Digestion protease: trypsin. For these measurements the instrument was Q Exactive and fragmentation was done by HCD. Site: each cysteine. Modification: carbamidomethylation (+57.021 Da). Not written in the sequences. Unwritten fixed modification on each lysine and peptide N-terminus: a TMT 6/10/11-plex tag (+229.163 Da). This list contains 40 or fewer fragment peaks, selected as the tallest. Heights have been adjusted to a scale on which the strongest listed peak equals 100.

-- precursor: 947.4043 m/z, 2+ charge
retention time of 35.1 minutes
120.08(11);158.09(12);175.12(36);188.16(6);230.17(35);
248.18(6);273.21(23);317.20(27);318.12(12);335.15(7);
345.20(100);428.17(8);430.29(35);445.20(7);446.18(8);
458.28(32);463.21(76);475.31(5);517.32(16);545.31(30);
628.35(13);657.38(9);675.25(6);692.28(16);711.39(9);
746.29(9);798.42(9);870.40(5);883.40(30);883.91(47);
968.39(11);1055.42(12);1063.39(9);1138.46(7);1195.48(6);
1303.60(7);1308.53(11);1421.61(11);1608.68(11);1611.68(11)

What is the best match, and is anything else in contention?
#1 DISM(ox)M(ox)SFENDQCR 99%

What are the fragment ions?
ion	m/z
b1	345.20
y3	463.21
y1	175.12
a2	430.29
cleaved tag	230.17
b2	458.28
b3	545.31
a1	317.20
y5	692.28
a3	517.32
b4-CH4SO	628.35
y2-NH3	318.12
y8	1055.42
y1-NH3	158.09
y7	968.39
immonium F	120.08
y3-NH3	446.18
y3-H2O	445.20
y2	335.15
y9-CH4SO	1138.46
y10 2+	675.25